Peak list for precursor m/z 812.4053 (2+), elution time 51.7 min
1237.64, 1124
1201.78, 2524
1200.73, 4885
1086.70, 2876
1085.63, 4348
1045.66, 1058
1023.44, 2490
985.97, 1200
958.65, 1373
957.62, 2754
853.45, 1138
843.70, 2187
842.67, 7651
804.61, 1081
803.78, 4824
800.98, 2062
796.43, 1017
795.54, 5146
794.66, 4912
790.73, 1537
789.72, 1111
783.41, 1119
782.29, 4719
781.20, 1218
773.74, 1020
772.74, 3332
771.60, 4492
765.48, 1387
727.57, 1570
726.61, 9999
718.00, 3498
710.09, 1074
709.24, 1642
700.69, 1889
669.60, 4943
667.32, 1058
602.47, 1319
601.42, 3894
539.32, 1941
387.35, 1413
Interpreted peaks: y3 387.35 | b5 539.32 | y5 601.42 | y5 iso1 602.47 | b6 667.32 | y12^2 669.60 | y13^2 726.61 | y7 771.60 | b7 782.29 | b7 iso1 783.41 | precursor-H2O^2 803.78 | y8 842.67 | y8 iso1 843.70 | b8 853.45 | y9 957.62 | y9 iso1 958.65 | b10 1023.44 | y10 1085.63 | y10 iso1 1086.70 | y11 1200.73 | y11 iso1 1201.78 | b12 1237.64
Best candidate: GDNHDQDAGITIVLR - 99%
Modifications: none | Calculated mass: 1622.8012 Da | Mass error: -3.2 ppm | Matched intensity: 67% | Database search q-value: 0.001 | Order taken from the database: G1-D2, G9-I10, T11-I12, V13-R15

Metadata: Experimental condition: organism: groundwater microbial community; material: filtered groundwater biomass; setting: high-CO2 cold-water geyser groundwater; extract: SDS protein extract, in-gel tryptic digest. Protease: trypsin. Recorded with CID fragmentation (instrument: LTQ Orbitrap Elite). Fragment masses are of low resolution, good to about 0.5 m/z.